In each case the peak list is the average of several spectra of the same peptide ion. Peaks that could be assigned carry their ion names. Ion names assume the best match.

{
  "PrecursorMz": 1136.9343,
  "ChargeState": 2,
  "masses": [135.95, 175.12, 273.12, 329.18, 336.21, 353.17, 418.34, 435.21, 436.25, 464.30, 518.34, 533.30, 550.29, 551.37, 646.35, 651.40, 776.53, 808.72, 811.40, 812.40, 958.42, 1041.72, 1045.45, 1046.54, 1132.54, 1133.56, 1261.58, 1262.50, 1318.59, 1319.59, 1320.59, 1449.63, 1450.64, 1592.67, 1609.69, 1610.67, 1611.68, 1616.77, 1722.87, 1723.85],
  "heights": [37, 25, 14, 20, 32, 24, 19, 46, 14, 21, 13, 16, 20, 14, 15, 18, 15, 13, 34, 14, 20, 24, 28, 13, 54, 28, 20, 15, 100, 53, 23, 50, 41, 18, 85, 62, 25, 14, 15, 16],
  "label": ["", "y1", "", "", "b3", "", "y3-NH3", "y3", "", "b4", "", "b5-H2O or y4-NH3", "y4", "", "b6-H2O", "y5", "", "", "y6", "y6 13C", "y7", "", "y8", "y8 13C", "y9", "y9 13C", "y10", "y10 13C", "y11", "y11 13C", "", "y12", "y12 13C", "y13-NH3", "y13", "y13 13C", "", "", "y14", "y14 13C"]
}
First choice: YGDQSIC[Carbamidomethyl]MGESSFC[Carbamidomethyl]TDMER - 0.99
Formula: C90H137N25O36S4
Intensity explained: 78%
Order not fixed by the main ion series: Y1-D3, M17-E18

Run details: Sample: Zea mays. Fragmentation used: HCD. Low-resolution MS/MS; allow 0.5 m/z on fragment masses.